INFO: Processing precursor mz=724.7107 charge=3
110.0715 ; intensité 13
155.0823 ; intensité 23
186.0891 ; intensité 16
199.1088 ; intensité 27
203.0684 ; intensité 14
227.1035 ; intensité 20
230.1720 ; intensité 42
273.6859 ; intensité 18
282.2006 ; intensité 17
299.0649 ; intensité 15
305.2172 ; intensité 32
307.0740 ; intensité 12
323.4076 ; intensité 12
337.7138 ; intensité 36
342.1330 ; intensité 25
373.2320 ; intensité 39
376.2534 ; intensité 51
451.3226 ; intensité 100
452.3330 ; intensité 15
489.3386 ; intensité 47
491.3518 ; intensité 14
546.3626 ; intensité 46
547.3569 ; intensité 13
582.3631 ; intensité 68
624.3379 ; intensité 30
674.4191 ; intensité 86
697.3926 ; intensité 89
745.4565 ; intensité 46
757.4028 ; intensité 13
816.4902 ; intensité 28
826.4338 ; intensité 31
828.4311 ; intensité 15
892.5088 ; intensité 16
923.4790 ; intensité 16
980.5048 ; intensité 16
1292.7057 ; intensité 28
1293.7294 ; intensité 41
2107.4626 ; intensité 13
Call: [+304.2071]-ALGQAASDSSGPEDMK[+304.2071], probability 99%
Molecular formula: C78[13C]14H152N20[15N]4O33S
Calculated monoisotopic mass: 2171.1025 Da
Share of listed intensity explained: 66%
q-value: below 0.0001
Protein's organism: Mus musculus
Neutral mass: 2171.110 Da
Order not shown by the fragments: S7-S10
Identified fragments: internal GP = 155.0823, internal GQ = 186.0891, internal PE-28 = 199.1088, internal SD = 203.0684, internal PE = 227.1035, cleaved tag = 305.2172, internal PED = 342.1330, b1 = 376.2534, y1 = 451.3226, b2 = 489.3386, b3 = 546.3626, y2 = 582.3631, b4 = 674.4191, y3 = 697.3926, b5 = 745.4565, b6 = 816.4902, y4 = 826.4338, y5 = 923.4790, y6 = 980.5048

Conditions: Sample source (organism): Mus musculus. Conditions of this sample: material: medial prefrontal cortex. The peptides come from proteins digested with trypsin. Which instrument? Orbitrap Fusion Lumos.